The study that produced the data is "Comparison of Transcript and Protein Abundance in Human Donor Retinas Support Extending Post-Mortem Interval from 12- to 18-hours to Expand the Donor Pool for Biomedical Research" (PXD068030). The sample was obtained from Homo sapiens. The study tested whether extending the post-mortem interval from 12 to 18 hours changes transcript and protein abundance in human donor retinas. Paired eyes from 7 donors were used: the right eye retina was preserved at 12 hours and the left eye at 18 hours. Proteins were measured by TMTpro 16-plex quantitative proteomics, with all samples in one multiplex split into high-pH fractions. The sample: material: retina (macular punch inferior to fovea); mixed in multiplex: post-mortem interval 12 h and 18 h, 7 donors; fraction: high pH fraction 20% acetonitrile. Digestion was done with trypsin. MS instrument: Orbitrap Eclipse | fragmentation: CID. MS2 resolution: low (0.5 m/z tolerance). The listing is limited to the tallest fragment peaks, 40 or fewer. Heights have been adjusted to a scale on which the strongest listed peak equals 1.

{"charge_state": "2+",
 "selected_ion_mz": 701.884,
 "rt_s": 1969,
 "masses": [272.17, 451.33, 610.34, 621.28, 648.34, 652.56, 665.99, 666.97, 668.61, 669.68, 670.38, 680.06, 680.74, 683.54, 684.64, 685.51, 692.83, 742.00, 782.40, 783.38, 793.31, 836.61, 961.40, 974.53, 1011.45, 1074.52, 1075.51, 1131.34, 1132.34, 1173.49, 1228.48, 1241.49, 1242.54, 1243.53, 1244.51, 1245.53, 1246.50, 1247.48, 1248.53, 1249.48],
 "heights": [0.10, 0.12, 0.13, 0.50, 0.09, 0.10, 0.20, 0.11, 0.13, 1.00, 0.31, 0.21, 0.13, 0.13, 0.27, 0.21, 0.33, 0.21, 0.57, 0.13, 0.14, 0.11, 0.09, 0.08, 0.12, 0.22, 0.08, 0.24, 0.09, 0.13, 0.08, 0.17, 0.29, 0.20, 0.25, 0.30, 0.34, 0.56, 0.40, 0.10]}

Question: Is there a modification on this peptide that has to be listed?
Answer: Yes, namely a TMTpro tag on the N-terminus.

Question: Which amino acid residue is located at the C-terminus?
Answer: Arginine, symbol R.

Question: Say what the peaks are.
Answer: y6 at 610.34; y8 +TA at 782.40; y11 +GGD at 1011.45; b4 at 621.28; b6 +TA at 793.31; b8 +PA at 961.40; b9 +L at 1074.52; b11 +PG at 1228.48; prec-H2O++ at 692.83; y8 isotope at 783.38; b9 isotope at 1075.51

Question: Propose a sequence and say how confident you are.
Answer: [+304.2071]-SGGDTAPALPGR
Match probability: 0.98

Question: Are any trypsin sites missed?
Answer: Count: 0.

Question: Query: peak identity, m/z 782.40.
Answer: At m/z 782.40: y8, corresponding to the last 8 residues (TAPALPGR), charge 1+.

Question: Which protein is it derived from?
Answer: FERM, ARHGEF and pleckstrin domain-containing protein 2 (FARP2, O94887), residues 856 to 867.

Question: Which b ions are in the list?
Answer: b4, b6, b8, b9 and b11.